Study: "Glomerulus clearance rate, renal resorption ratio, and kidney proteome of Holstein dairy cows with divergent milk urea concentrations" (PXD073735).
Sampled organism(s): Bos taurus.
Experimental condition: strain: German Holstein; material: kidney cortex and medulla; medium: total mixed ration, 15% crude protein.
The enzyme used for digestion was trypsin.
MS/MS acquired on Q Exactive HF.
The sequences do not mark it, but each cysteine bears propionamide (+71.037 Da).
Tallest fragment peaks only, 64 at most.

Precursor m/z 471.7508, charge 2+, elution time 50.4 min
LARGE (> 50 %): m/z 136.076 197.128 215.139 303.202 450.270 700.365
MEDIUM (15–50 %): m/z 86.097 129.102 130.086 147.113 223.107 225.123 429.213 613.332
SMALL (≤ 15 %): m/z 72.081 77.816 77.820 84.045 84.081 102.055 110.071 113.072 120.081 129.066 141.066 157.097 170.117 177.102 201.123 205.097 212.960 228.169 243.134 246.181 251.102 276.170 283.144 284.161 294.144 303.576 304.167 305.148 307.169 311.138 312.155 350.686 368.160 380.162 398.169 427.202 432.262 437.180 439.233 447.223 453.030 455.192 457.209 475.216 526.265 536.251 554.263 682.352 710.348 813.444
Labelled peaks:
- 147.113: y1
- 246.181: y2
- 303.202: y3
- 450.270: y4
- 613.332: y5
- 307.169: y5++
- 700.365: y6
- 350.686: y6++
- 813.444: y7
- 243.134: b2
- 129.102: y1-H2O
- 130.086: y1-NH3
- 228.169: y2-H2O
- 432.262: y4-H2O
- 682.352: y6-H2O
- 225.123: b2-H2O
- 312.155: b3-H2O
- 475.216: b4-H2O
- 102.055: a1
- 215.139: a2
- 157.097: int GV
- 177.102: int FG-CO
- 201.123: int LS
- 205.097: int FG
- 223.107: int SY-CO
- 251.102: int SY
- 283.144: int YF-CO
- 304.167: int FGV
- 311.138: int YF
- 368.160: int YFG
- 380.162: int SYF-H2O
- 398.169: int SYF
- 455.192: int SYFG
- 72.081: imm(V)
- 84.045: imm(E-H2O)
- 84.081: imm(K-NH3)
- 86.097: imm(L/I)
- 120.081: imm(F)
- 136.076: imm(Y)
Proposed peptides:
1) ELSYFGVK (99%)
PTMs: none; Formula: C45H67N9O13; Monoisotopic mass: 941.4858 Da; Precursor mass error: +1.3 ppm; Matched intensity: 81%; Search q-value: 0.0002; Neutral mass: 941.487 Da; Order not fixed by the main ion series: none